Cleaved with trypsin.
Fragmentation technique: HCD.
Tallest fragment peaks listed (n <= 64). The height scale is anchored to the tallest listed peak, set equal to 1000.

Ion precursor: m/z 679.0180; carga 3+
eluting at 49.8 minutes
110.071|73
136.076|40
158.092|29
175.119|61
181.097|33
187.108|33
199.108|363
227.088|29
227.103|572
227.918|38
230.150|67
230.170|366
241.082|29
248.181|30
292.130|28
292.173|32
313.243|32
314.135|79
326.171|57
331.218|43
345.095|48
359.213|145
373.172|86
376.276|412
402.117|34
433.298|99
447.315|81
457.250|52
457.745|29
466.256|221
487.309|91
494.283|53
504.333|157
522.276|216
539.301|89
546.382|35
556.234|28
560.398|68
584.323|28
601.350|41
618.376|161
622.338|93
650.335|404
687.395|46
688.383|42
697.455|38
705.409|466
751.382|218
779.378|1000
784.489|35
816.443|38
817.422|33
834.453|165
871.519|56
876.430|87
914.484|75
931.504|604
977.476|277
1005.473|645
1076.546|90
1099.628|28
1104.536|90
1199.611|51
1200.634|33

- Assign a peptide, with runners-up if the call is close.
  [TMT6plex]-EYQEPEVPESNQK[TMT6plex]
Confidence: 99%
Competing matches: none in contention

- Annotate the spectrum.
  779.378 = b4, 1005.473 = b6, 931.504 = y6, 227.103 = EP internal, 705.409 = y4, 376.276 = y1, 650.335 = b3, 230.170 = whole tag, 199.108 = EP-CO internal, 977.476 = a6, 466.256 = y6(2+), 751.382 = a4, 522.276 = b2, 834.453 = y5, 618.376 = y3, 504.333 = y2, 359.213 = b1, 622.338 = a3, 487.309 = y2-NH3, 1076.546 = a7, 1104.536 = b7, 876.430 = b5, 314.135 = PES internal, 914.484 = y6-NH3, 326.171 = PEV internal, 494.283 = a2, 457.250 = y6-H2O(2+), 687.395 = y4-H2O, 331.218 = a1, 688.383 = y4-NH3, 601.350 = y3-NH3, 136.076 = imm. Y, 816.443 = y5-H2O, 817.422 = y5-NH3, 457.745 = y6-NH3(2+), 556.234 = PESNQ internal, 292.130 = YQ internal

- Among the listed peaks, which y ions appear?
  y1, y2, y3, y4, y5 and y6.